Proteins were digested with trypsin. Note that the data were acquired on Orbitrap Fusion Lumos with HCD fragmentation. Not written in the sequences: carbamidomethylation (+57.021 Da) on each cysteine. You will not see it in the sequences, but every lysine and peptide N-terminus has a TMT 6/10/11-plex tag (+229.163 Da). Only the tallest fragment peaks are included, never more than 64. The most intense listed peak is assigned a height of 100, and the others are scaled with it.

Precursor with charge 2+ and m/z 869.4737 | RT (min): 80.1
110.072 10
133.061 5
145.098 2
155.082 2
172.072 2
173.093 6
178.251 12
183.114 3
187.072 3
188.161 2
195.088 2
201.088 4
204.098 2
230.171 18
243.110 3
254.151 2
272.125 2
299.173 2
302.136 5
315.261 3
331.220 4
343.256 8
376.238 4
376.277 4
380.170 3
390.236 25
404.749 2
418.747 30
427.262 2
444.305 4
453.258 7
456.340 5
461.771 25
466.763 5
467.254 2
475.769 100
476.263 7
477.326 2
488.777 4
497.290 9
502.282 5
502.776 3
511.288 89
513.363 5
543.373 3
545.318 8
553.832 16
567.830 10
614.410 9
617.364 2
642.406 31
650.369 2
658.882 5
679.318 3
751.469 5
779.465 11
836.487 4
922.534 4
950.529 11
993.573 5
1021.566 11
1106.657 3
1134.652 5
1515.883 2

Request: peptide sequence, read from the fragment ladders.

The neutral mass of the precursor (m/z 869.4737, 2+) is 1736.933 Da.

b series | from N-terminus | start H+ (1.007):
b1 343.256: +342.249 = L/I with the terminal +229.16
b2 456.340: +113.084 = L/I
b3 513.363: +57.023 = G
b4 642.406: +129.043 = E
b5 779.465: +137.059 = H
b6 836.487: +57.022 = G
b7 950.529: +114.042 = N
b8 1021.566: +71.037 = A
b9 1134.652: +113.086 = L/I
The gap from the last b ion to the whole peptide (MH+, less water) is 585.28, which corresponds to an unassigned stretch

Partial sequence: LLGEHGNAL[585.28]. Read L as L or I.

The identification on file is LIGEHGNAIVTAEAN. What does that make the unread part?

585.28 Da is VTAEAN, whose residues add up to 585.276.
Total: 1736.926 Da calculated, 1736.933 Da from the precursor.

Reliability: high, 99%
Fragment assignments: immonium H 110.072, y(1) 133.061, int. TA-28 145.098, int. TA-18 155.082, int. GN 172.072, int. TA 173.093, y(2)-17 187.072, int. HG 195.088, int. AE 201.088, y(2) 204.098, cleaved tag 230.171, int. GNA 243.110, int. AEA 272.125, int. NAI 299.173, int. TAE 302.136, a(1) 315.261, b(1) 343.256, int. HGNA 380.170, b(2) 456.340, b(7)-18^2+ 466.763, b(7)-17^2+ 467.254, b(7)^2+ 475.769, b(8)-18^2+ 502.282, b(8)-17^2+ 502.776, b(8)^2+ 511.288, b(3) 513.363, b(9)^2+ 567.830, a(4) 614.410, b(10)^2+ 617.364, b(4) 642.406, b(11)-18^2+ 658.882, a(5) 751.469, b(5) 779.465, b(6) 836.487, a(7) 922.534, b(7) 950.529, a(8) 993.573, b(8) 1021.566, a(9) 1106.657, b(9) 1134.652